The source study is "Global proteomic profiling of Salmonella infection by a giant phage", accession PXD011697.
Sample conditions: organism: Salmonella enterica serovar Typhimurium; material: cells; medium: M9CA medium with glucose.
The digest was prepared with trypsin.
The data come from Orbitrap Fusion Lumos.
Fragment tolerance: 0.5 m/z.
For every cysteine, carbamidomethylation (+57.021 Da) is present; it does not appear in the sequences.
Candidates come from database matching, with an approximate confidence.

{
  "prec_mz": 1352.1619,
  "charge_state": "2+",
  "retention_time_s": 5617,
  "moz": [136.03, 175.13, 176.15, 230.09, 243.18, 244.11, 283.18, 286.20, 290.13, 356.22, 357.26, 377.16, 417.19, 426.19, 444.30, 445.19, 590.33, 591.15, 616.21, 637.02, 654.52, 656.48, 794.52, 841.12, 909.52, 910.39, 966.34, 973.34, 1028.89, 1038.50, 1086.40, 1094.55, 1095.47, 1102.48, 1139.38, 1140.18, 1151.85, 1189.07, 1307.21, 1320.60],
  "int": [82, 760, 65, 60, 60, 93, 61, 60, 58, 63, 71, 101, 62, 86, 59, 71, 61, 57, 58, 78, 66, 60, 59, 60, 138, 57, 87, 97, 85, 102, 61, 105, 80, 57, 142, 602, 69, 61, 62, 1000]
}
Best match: M(ox)YDYLRDELPALIQTQFNVSDR [probable, 90%]
Mods: oxidation on M1 | Chemical formula: C119H183N31O39S | Calculated monoisotopic mass: 2702.3010 Da | Error: +3.0 ppm | Share of listed intensity explained: 54% | Cleavages seen: 10 of 21 | Order not shown by the fragments: M1-D3, Y4-D7, L9-A11, T15-F17, N18-V19
Interpreted peaks: 136.03 Y immonium; 175.13 y1+; 283.18 a2+; 290.13 y2+; 377.16 y3+; 426.19 b3+; 590.33 y5+; 966.34 y8+; 973.34 b7+; 1094.55 y9+; 1095.47 y9+ isotope; 1102.48 b8+; 1139.38 y19++; 1320.60 y11+